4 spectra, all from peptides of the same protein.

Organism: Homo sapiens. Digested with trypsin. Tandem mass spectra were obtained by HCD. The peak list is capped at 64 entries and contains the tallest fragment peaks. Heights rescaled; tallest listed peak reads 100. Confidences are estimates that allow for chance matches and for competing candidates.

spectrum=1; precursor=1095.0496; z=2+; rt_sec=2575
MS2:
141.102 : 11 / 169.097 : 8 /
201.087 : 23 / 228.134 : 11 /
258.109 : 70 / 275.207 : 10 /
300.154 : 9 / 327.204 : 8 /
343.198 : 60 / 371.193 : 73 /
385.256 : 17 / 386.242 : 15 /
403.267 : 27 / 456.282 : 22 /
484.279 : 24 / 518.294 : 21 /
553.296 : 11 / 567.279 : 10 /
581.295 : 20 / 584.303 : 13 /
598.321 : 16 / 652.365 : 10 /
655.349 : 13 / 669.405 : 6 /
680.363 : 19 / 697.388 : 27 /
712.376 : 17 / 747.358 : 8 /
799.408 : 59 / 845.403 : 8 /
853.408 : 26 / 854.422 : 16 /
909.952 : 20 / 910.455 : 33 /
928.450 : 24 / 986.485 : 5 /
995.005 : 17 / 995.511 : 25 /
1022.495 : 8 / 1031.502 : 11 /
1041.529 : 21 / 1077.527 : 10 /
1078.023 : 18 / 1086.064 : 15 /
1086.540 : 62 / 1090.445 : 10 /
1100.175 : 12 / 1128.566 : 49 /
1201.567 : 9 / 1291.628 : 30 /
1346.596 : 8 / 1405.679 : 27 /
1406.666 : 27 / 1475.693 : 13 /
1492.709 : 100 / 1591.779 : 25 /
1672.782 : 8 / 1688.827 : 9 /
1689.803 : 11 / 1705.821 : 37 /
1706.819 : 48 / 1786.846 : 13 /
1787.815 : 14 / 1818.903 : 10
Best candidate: AEGLINVSNYSLESGHDQKK
Estimated confidence: very strong
Could also be: -
Interpreted peaks:
275.207,y2
403.267,y3
518.294,y4
655.349,y5
712.376,y6
799.408,y7
928.450,y8
1041.529,y9
1128.566,y10
1291.628,y11
1405.679,y12
1492.709,y13
1591.779,y14
1705.821,y15
853.408,y15^2+
1818.903,y16
909.952,y16^2+
995.005,y18^2+
201.087,b2
258.109,b3
371.193,b4
484.279,b5
598.321,b6
697.388,b7
1786.846,b17
385.256,y3-H2O
386.242,y3-NH3
1475.693,y13-NH3
986.485,y18-NH3^2+
581.295,b6-NH3
680.363,b7-NH3
343.198,a4
456.282,a5
1086.540,p-NH3^2+
228.134,int. IN
300.154,int. EGL
327.204,int. INV
910.455,y16^2+ M+1
995.511,y18^2+ M+1
1706.819,y15 M+1

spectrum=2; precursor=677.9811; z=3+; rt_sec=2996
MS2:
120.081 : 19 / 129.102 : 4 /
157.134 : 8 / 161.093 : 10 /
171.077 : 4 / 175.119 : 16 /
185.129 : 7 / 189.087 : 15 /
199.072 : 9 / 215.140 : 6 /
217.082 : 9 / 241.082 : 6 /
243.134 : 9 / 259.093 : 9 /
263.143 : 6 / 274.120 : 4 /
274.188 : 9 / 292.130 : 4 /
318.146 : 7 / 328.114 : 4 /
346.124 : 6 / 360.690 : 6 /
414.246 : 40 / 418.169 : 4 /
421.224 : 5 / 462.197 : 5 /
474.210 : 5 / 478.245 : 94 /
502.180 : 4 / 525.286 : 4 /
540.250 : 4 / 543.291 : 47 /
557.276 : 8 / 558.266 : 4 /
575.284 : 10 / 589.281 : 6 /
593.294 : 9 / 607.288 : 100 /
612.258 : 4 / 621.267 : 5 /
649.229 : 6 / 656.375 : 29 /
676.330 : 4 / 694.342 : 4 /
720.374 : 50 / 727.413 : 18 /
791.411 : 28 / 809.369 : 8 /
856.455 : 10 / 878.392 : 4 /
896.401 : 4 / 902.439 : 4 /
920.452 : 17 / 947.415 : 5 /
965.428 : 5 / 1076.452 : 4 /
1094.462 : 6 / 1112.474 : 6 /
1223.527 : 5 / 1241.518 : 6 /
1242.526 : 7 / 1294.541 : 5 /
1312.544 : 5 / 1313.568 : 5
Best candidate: TSFGSLTDSSEEALEGM(ox)VR
Estimated confidence: very strong
Could also be: -
Interpreted peaks:
175.119,y1
274.188,y2
421.224,y3
478.245,y4
607.288,y5
720.374,y6
360.690,y6^2+
791.411,y7
920.452,y8
189.087,b2
593.294,b6
694.342,b7
809.369,b8
896.401,b9
1112.474,b11
1241.518,b12
414.246,y4-CH4SO
543.291,y5-CH4SO
589.281,y5-H2O
656.375,y6-CH4SO
727.413,y7-CH4SO
856.455,y8-CH4SO
902.439,y8-H2O
171.077,b2-H2O
318.146,b3-H2O
462.197,b5-H2O
575.284,b6-H2O
676.330,b7-H2O
878.392,b9-H2O
965.428,b10-H2O
1094.462,b11-H2O
1294.541,b13-H2O
161.093,a2
157.134,int. AL-CO
185.129,int. AL
199.072,int. TD-H2O
215.140,int. LT
217.082,int. TD
241.082,int. EE-H2O
243.134,int. LE
259.093,int. EE
274.120,int. SFG-H2O
292.130,int. SFG
328.114,int. SEE-H2O
346.124,int. SEE
120.081,immonium F
1242.526,b12 M+1

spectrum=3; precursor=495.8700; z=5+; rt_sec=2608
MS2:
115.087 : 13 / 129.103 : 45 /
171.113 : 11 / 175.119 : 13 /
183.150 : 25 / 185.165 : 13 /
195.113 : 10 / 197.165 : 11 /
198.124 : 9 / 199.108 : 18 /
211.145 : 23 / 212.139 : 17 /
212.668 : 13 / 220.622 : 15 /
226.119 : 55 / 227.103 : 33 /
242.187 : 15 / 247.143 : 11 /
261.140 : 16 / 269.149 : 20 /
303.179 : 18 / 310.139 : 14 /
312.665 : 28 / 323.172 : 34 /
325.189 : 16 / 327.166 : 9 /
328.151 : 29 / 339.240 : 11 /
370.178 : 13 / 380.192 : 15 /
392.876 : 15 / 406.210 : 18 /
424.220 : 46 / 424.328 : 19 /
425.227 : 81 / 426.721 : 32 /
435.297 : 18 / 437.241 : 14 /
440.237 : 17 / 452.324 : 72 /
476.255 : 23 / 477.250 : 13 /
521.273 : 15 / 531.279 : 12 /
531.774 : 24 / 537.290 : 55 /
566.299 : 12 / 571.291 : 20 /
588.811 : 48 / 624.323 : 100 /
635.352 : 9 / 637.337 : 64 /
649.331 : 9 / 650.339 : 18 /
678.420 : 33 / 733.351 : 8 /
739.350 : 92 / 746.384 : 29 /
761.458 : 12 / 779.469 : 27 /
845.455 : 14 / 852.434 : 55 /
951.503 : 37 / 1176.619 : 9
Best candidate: KIPIPETPPQTPPQVLDSPHQR
Estimated confidence: strong
Could also be: -
Interpreted peaks:
175.119,y1
303.179,y2
440.237,y3
220.622,y3^2+
537.290,y4
269.149,y4^2+
624.323,y5
312.665,y5^2+
739.350,y6
370.178,y6^2+
852.434,y7
426.721,y7^2+
951.503,y8
476.255,y8^2+
1176.619,y10
588.811,y10^2+
392.876,y10^3+
637.337,y11^2+
425.227,y11^3+
566.299,y15^3+
242.187,b2
339.240,b3
452.324,b4
678.420,b6
779.469,b7
531.279,y9-H2O^2+
531.774,y9-NH3^2+
435.297,b4-NH3
761.458,b7-H2O
424.328,a4
171.113,int. TP-CO
183.150,int. IP-CO
195.113,int. PP
198.124,int. PQ-CO
199.108,int. TP
211.145,int. IP
226.119,int. PQ
227.103,int. PE
310.139,int. PET-H2O
323.172,int. PPQ
325.189,int. PQV
327.166,int. PQT
328.151,int. PET
424.220,int. TPPQ
437.241,int. PIPE
521.273,int. PPQTP
649.331,int. PQTPPQ

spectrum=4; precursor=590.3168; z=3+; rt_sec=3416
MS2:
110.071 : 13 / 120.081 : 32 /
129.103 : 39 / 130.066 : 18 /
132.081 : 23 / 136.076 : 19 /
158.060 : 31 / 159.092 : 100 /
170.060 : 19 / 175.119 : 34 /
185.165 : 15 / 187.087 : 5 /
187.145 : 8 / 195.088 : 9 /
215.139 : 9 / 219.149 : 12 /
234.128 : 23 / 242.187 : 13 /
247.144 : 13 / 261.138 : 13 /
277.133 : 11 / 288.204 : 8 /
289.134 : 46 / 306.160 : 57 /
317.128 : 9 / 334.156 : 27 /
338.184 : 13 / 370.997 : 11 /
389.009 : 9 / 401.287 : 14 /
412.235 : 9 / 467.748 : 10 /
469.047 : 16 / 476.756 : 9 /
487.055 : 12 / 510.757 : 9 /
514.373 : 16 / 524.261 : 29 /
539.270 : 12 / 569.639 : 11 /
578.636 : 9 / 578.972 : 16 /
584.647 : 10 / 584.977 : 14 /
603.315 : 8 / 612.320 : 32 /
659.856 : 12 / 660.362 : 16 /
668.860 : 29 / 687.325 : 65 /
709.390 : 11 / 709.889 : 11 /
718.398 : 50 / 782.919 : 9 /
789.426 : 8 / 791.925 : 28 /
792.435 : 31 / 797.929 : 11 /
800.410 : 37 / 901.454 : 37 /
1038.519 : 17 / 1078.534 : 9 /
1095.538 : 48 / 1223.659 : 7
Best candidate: WFVLKGHTLYWYR
Estimated confidence: very strong
Could also be: -
Interpreted peaks:
175.119,y1
338.184,y2
524.261,y3
687.325,y4
800.410,y5
901.454,y6
1038.519,y7
1095.538,y8
612.320,y9^2+
668.860,y10^2+
718.398,y11^2+
791.925,y12^2+
334.156,b2
510.757,y7-H2O^2+
539.270,y8-H2O^2+
603.315,y9-H2O^2+
659.856,y10-H2O^2+
709.390,y11-H2O^2+
709.889,y11-NH3^2+
782.919,y12-H2O^2+
476.756,b8-NH3^2+
306.160,a2
584.647,p-NH3^3+
187.145,int. TL-CO
195.088,int. GH
215.139,int. TL
219.149,int. FV-CO
242.187,int. LK
247.144,int. FV
110.071,immonium H
120.081,immonium F
136.076,immonium Y
159.092,immonium W
584.977,p-NH3^3+ M+1
660.362,y10-H2O^2+ M+1

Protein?
Connector enhancer of kinase suppressor of ras 1 (CNKSR1, Q969H4).

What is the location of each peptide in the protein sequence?
KIPIPETPPQTPPQVLDSPHQR (283-304), WFVLKGHTLYWYR (428-440), AEGLINVSNYSLESGHDQKK (447-466), TSFGSLTDSSEEALEGMVR (564-582).

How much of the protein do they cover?
74 of 720 amino acid residues (10%).